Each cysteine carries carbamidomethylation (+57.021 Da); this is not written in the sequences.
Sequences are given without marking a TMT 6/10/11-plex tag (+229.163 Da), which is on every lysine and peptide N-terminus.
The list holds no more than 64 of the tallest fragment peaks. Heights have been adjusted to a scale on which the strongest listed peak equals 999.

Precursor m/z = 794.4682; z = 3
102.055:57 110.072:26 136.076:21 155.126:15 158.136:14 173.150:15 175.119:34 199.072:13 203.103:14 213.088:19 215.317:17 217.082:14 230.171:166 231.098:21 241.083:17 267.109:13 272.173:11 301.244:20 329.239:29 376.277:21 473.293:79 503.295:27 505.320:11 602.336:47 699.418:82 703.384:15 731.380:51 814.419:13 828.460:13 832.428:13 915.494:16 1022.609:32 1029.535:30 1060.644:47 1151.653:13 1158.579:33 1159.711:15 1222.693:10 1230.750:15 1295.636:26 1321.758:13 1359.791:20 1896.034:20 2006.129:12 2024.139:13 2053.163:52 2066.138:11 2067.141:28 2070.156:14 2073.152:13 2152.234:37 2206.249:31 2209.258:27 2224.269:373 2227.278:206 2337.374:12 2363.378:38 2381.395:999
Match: VGSKTEVAECKEK (0.90)
Modified residues: only the fixed ones | Molecular formula: C92[13C]16H185N21[15N]4O31S | Monoisotopic mass: 2380.3807 Da | Mass error: +0.9 ppm | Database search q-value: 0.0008 | Taxon: Homo sapiens | Precursor neutral mass: 2380.383 Da
Fragment matches: 2381.395 -> parent, 230.171 -> cleaved tag, 473.293 -> b3, 102.055 -> imm. E, 2053.163 -> y12, 1060.644 -> b6, 1022.609 -> y4, 329.239 -> b1, 503.295 -> y4-NH3++, 376.277 -> y1, 301.244 -> a1, 1359.791 -> b9, 1159.711 -> b7, 1230.750 -> b8, 1151.653 -> y5, 1321.758 -> y7, 2006.129 -> b12, 505.320 -> y2, 1222.693 -> y6

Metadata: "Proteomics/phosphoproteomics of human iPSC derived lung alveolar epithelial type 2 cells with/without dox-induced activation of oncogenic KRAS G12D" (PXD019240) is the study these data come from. In terms of species, the sample is from Homo sapiens. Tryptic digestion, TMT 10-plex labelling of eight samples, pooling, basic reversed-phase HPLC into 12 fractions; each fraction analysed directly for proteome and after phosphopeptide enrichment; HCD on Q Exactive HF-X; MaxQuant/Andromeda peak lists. Conditions of this sample: strain: iPSC line with NKX2-1 GFP and SFTPC tdTomato reporters; material: iPSC-derived alveolar epithelial type 2 cells; genotype: doxycycline-inducible KRAS G12D in AAVS1; extract: whole proteome; tmt mix: doxycycline vs vehicle. Proteins were digested with trypsin. Acquired on Q Exactive HF-X. Processing: isotope clusters collapsed and converted to charge 1; other peaks left as measured.